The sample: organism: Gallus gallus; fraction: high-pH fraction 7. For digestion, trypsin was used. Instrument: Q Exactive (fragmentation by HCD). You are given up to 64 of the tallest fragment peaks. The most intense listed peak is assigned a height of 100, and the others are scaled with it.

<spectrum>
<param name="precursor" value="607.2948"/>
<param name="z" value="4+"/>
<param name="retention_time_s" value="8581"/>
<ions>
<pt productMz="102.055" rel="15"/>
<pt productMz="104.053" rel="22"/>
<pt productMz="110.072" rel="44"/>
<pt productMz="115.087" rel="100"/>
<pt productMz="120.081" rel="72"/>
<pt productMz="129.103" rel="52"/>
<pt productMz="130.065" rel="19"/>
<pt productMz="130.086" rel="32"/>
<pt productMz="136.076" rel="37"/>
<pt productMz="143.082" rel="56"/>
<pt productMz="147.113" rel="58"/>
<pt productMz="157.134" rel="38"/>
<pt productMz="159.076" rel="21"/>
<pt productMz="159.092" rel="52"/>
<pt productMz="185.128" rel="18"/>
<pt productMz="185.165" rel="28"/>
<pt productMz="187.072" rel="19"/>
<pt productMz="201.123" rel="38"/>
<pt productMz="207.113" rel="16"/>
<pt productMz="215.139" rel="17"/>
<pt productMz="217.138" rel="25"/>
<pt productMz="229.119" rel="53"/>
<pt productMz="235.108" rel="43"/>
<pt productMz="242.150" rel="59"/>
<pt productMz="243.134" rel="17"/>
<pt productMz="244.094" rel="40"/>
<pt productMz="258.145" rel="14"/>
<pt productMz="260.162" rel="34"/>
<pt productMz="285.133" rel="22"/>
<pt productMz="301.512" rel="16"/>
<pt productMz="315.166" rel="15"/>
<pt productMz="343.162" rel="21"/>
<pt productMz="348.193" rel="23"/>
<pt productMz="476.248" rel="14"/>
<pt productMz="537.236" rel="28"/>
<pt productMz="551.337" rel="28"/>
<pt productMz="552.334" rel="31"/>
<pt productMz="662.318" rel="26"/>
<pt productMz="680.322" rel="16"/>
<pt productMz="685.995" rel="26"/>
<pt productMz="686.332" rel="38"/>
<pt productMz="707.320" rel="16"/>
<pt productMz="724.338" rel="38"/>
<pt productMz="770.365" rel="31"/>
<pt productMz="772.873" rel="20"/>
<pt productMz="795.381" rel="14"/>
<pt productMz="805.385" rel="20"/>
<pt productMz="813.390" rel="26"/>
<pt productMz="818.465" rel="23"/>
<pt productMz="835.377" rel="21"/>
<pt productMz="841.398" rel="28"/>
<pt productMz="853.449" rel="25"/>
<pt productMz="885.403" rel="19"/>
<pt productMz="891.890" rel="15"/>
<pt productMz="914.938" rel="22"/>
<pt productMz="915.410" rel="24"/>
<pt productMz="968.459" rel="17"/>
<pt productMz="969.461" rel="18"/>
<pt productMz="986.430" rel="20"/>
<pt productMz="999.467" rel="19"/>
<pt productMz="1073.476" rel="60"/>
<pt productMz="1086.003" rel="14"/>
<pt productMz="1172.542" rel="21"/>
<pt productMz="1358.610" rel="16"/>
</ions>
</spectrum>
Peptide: AAIDAGVFHSVWVSTDHDEIEK
How sure: firm, 99%
Also possible: -
Modifications: none
Calculated monoisotopic mass: 2425.1550 Da
Error: -2.0 ppm
Explained intensity: 65%
Protein match: N-acylneuraminate cytidylyltransferase (CMAS, A0A8V0YA67)
Measured neutral mass: 2425.150 Da
Fragment annotation:
147.113,y1
770.365,y6
885.403,y7
986.430,y8
1073.476,y9
537.236,y9++
1172.542,y10
1358.610,y11
772.873,y13++
841.398,y14++
914.938,y15++
662.318,y17+++
685.995,y18+++
1086.003,y19++
724.338,y19+++
143.082,b2
969.461,b10
129.103,y1-H2O
130.086,y1-NH3
258.145,y2-H2O
115.087,a2
157.134,internal AI-CO
159.076,internal DA-CO
185.128,internal AI
187.072,internal DA
201.123,internal ID-CO
215.139,internal EI-CO
229.119,internal ID
243.134,internal EI
244.094,internal DAG
285.133,internal FH
343.162,internal DAGV
102.055,imm(E)
110.072,imm(H)
120.081,imm(F)
159.092,imm(W)
686.332,y18+++ 13C